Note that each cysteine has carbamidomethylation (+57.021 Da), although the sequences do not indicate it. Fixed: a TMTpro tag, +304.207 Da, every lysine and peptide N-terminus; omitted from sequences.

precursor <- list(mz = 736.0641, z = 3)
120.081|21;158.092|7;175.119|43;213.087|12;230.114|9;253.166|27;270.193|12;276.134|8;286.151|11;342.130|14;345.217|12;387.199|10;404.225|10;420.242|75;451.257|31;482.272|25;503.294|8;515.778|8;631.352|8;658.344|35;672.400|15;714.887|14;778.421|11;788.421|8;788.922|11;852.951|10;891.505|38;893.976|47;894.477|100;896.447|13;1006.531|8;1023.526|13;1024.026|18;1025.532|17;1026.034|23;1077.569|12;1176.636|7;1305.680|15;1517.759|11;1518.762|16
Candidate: DLRPDEVADLFQVTQR [firm]
Calculated mass: 2205.1714 Da
Backbone bonds with an ion: 12 of 15
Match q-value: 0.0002
From protein: Bis(5'-adenosyl)-triphosphatase (Fhit, Q9JIX3)
Location: 49-64
Species: Rattus norvegicus
Observed mass: 2205.170 Da
Residues the ladder does not order: L2-R3, P4-D5, T14-Q15
Fragment ions:
m/z 175.119: y1
m/z 404.225: y3
m/z 503.294: y4
m/z 631.352: y5
m/z 778.421: y6
m/z 891.505: y7
m/z 1006.531: y8
m/z 1077.569: y9
m/z 1176.636: y10
m/z 1305.680: y11
m/z 1517.759: y13
m/z 893.976: y15^2+
m/z 420.242: b1
m/z 345.217: b3^2+
m/z 451.257: b5^2+
m/z 515.778: b6^2+
m/z 658.344: b9^2+
m/z 714.887: b10^2+
m/z 788.421: b11^2+
m/z 158.092: y1-NH3
m/z 286.151: y2-NH3
m/z 387.199: y3-NH3
m/z 672.400: b3-NH3
m/z 213.087: int PD
m/z 230.114: int TQ
m/z 270.193: int LR
m/z 276.134: int FQ
m/z 342.130: int PDE
m/z 482.272: int LRPD
m/z 120.081: F immonium
m/z 788.922: b11^2+ isotope
m/z 894.477: y15^2+ isotope
m/z 1518.762: y13 isotope

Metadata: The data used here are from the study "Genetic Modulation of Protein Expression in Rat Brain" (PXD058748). The sample material stems from Rattus norvegicus. Sample details: material: whole brain. Protease: trypsin. MS/MS on Orbitrap Fusion, fragmentation by HCD.